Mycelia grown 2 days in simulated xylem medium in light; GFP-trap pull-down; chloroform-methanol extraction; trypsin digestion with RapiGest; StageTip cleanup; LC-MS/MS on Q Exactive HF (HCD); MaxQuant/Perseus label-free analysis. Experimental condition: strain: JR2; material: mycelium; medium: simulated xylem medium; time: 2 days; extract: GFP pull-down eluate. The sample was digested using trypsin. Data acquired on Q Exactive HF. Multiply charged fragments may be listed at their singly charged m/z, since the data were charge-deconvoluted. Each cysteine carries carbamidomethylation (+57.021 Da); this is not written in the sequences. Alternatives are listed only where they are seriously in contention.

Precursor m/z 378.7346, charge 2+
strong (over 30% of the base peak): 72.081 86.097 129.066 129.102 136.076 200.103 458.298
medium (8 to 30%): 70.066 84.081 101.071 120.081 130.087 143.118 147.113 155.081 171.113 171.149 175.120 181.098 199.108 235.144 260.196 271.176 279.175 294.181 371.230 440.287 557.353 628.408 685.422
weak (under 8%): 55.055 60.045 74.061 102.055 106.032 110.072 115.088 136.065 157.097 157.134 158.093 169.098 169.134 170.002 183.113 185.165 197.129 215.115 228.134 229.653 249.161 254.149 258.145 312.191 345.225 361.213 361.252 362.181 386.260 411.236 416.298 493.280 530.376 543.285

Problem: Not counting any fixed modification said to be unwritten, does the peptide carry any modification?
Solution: None to report.

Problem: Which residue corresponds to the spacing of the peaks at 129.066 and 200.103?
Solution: Observed 71.037, residue mass 71.037, matched to alanine (A).

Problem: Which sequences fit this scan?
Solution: AGAVPTIK (99%)

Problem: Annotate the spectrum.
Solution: 70.066 = Imm-P; 72.081 = Imm-V; 74.061 = Imm-T; 84.081 = Imm-K-NH3; 86.097 = Imm-L/I; 101.071 = a2; 129.066 = b2; 129.102 = y1-H2O; 130.087 = y1-NH3; 143.118 = int AV-CO; 147.113 = y1; 169.134 = int VP-CO; 171.113 = int AV; 181.098 = int PT-H2O; 197.129 = int VP; 199.108 = int PT; 200.103 = b3; 228.134 = int GAV; 229.653 = y4 2+; 260.196 = y2; 294.181 = int PTI-H2O; 312.191 = int PTI; 440.287 = y4-H2O; 458.298 = y4; 628.408 = y6; 685.422 = y7

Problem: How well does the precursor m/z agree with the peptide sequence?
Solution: Calculated m/z 378.7343 implies an error of +0.7 ppm.

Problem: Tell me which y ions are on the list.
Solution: y1, y2, y4, y6 and y7.

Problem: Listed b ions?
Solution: b2 and b3.

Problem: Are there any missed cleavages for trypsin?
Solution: Count: 0.